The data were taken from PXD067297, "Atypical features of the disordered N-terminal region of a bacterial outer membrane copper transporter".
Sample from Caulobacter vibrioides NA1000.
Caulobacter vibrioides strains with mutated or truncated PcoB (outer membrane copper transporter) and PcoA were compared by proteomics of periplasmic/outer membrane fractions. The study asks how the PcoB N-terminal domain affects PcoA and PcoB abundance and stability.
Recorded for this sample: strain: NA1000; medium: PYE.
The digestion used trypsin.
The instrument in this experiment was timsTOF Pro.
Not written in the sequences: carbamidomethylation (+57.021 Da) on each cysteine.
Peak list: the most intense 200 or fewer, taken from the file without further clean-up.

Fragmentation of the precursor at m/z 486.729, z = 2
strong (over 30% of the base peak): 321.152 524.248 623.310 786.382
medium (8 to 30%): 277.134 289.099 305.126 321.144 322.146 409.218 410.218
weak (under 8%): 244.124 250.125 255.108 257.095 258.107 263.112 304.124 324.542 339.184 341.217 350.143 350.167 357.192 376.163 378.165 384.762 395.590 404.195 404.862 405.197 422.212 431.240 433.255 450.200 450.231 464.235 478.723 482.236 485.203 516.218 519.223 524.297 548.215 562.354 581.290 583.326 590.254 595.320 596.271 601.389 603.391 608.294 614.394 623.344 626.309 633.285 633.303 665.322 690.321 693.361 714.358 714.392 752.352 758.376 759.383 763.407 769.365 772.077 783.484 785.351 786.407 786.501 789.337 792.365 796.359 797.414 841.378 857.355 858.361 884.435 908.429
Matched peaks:
409.218: y3 +AYR
524.248: y4 +D
623.310: y5 +V
786.382: y6 +Y
350.143: b2 +WY
321.152: y2-NH3
769.365: y6-NH3
378.165: int(YVD)
410.218: y3 iso1
Putative peptide: WYVDAYR
Assignment confidence: 0.95
Mods: none | Formula: C47H61N11O12 | Monoisotopic mass: 971.4501 Da | Explained intensity: 45% | Bond coverage: 4 of 6 | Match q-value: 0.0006 | Taxon: Caulobacter vibrioides | Order not shown by the fragments: A5-R7